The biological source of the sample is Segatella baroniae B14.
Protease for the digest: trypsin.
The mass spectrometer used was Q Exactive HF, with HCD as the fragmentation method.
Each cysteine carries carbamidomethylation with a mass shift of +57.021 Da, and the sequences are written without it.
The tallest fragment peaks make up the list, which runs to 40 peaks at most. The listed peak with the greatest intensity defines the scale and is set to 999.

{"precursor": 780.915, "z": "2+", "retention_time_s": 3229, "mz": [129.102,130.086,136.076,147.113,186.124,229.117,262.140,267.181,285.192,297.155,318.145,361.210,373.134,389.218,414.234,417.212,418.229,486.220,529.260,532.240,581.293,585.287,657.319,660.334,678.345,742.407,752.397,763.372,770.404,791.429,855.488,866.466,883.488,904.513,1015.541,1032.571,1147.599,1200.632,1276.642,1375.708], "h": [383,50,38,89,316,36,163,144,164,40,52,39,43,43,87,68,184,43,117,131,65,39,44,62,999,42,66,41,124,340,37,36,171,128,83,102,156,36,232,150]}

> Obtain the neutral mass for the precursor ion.
(m/z − 1.00728) × 2 = 1559.815 Da.

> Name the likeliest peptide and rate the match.
GKVEDQILPYGVDK (confidence 0.99)

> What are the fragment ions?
{"147.113": "y(1) +K", "262.140": "y(2) +D", "361.210": "y(3) +V", "418.229": "y(4) +G", "581.293": "y(5) +Y", "678.345": "y(6) +P", "791.429": "y(7) +L", "904.513": "y(8) +I", "1032.571": "y(9) +Q", "1147.599": "y(10) +D", "1276.642": "y(11) +E", "1375.708": "y(12) +V", "186.124": "b(2) +GK", "285.192": "b(3) +V", "414.234": "b(4) +E", "529.260": "b(5) +D", "657.319": "b(6) +Q", "770.404": "b(7) +I", "883.488": "b(8) +L", "1200.632": "b(11) +PYG", "129.102": "y(1)-H2O", "130.086": "y(1)-NH3", "660.334": "y(6)-H2O", "1015.541": "y(9)-NH3", "267.181": "b(3)-H2O", "866.466": "b(8)-NH3", "742.407": "a(7)", "855.488": "a(8)", "229.117": "internal VE", "318.145": "internal PYG", "373.134": "internal EDQ", "417.212": "internal PYGV", "486.220": "internal EDQI", "532.240": "internal PYGVD", "136.076": "imm. Y"}